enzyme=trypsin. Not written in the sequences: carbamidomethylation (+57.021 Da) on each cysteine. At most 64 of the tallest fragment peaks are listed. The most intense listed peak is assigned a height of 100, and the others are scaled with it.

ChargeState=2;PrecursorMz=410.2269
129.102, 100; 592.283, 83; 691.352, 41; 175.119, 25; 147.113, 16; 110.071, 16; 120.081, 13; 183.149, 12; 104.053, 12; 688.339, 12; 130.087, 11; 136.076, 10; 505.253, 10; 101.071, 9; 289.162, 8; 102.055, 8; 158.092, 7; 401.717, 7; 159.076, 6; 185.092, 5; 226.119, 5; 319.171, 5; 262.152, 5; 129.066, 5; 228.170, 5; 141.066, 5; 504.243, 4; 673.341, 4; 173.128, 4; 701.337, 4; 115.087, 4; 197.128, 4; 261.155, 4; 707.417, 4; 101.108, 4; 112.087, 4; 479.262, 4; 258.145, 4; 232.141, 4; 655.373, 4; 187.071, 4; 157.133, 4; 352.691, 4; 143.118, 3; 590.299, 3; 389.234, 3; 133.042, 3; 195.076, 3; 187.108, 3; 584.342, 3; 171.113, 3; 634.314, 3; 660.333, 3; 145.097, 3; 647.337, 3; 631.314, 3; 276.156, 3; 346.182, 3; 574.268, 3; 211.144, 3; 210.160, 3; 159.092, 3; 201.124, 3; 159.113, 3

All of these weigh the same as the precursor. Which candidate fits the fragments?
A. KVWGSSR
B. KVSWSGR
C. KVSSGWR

Candidate B.

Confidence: 99%
What each peak is:
| m/z | ion |
|---|---|
| 101.108 | a1 |
| 112.087 | R-NH3 immonium |
| 158.092 | y1-NH3 |
| 159.092 | W immonium |
| 175.119 | y1 |
| 210.160 | b2-H2O |
| 211.144 | b2-NH3 |
| 228.170 | b2 |
| 232.141 | y2 |
| 319.171 | y3 |
| 346.182 | y6^2 |
| 401.717 | prec-NH3^2 |
| 505.253 | y4 |
| 574.268 | y5-H2O |
| 592.283 | y5 |
| 673.341 | y6-H2O |
| 691.352 | y6 |